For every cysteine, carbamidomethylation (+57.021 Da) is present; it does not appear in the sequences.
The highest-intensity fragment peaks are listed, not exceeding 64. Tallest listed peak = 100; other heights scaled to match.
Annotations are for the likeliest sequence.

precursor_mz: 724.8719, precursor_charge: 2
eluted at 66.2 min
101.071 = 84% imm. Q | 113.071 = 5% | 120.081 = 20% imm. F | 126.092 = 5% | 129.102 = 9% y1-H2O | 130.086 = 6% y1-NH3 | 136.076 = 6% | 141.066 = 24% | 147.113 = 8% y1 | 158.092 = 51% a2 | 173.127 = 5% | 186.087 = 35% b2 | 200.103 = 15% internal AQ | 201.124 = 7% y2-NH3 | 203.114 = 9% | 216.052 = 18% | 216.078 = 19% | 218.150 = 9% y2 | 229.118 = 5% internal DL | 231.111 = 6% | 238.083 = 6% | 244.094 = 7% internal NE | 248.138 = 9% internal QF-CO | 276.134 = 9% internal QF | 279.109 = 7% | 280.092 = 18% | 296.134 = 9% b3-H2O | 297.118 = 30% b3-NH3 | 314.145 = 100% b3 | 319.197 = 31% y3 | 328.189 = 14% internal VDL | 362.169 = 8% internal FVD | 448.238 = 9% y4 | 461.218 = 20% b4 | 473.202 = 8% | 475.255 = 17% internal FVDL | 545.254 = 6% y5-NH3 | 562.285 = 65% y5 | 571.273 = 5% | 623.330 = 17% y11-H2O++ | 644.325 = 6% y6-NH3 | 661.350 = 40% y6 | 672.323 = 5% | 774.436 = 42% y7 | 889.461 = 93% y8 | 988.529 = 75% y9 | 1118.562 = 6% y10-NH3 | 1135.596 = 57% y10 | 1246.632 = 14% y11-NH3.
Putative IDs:
  NAQFVDLVNETAK, very high, 99%
Modified residues: none | Formula: C63H101N17O22 | Theoretical neutral mass: 1447.7307 Da | Mass error: -1.0 ppm | Backbone bonds with an ion: 11 of 12 | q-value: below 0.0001 | Observed mass: 1447.729 Da | Order not shown by the fragments: N1-A2

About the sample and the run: The sample analysed here came from Streptococcus mutans serotype C. Experimental condition: material: cytoplasmic membrane; medium: Terleckyj defined medium; genotype: sfp deletion. The peptides result from digestion with trypsin. The mass spectrometer was Q Exactive HF.